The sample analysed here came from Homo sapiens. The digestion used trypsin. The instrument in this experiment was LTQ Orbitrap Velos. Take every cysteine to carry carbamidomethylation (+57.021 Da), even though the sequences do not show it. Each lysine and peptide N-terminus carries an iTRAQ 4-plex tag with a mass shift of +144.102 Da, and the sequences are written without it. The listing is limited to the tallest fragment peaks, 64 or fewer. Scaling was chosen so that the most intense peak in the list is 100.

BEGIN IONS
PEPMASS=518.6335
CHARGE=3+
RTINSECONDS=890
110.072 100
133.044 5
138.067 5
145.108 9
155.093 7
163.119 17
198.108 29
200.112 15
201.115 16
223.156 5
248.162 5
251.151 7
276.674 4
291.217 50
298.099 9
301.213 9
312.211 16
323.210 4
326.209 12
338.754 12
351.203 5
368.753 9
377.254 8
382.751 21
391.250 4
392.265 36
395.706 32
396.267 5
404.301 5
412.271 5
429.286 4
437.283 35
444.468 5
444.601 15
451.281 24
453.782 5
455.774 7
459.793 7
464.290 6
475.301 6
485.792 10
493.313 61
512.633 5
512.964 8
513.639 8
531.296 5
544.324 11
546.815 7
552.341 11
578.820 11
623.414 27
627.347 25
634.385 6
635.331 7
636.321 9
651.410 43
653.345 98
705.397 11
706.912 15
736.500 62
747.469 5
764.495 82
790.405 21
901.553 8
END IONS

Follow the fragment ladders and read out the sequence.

Precursor record: m/z 518.6335 | charge 3+ | neutral mass 1552.879 Da.

Starting from water plus a proton (19.018), the y series reads from the C-terminus:
y1 291.217: +272.199 = K(+144.10)
y2 392.265: +101.048 = T
y3 493.313: +101.048 = T
y4 653.345: +160.032 = C(+57.02)
y5 790.405: +137.060 = H
Remainder from the last y ion to MH+: 763.48 = a gap of unknown composition

b ladder (N-terminus first), start = proton (1.007):
b1 301.213: +300.206 = R with the terminal +144.10
b ion 552.341: +251.128 = a gap of unknown composition
b ion 651.410: +99.069 = V
b ion 764.495: +113.085 = L/I
b ion 901.553: +137.058 = H

So far the sequence reads R[251.128]VLHCTTK, with masses in place of the unread parts. Each L may be isoleucine.

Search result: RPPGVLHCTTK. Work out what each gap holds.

Gap 251.128 -> PPG (251.127)
The whole peptide comes to 1552.875 Da, against 1552.879 measured.

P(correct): 99%
Marked peaks: 291.217 y1; 392.265 y2; 493.313 y3; 653.345 y4; 790.405 y5; 395.706 y5++; 578.820 y9++; 627.347 y10++; 301.213 b1; 248.162 b3++; 552.341 b4; 276.674 b4++; 651.410 b5; 326.209 b5++; 764.495 b6; 382.751 b6++; 901.553 b7; 451.281 b7++; 531.296 b8++; 475.301 y3-H2O; 635.331 y4-H2O; 636.321 y4-NH3; 634.385 b5-NH3; 747.469 b6-NH3; 623.414 a5; 736.500 a6; 512.633 p-H2O+++; 512.964 p-NH3+++; 223.156 internal LH-CO; 251.151 internal LH; 298.099 internal HC; 351.203 internal PPGV; 464.290 internal PPGVL; 110.072 Imm-H; 133.044 Imm-C(cam)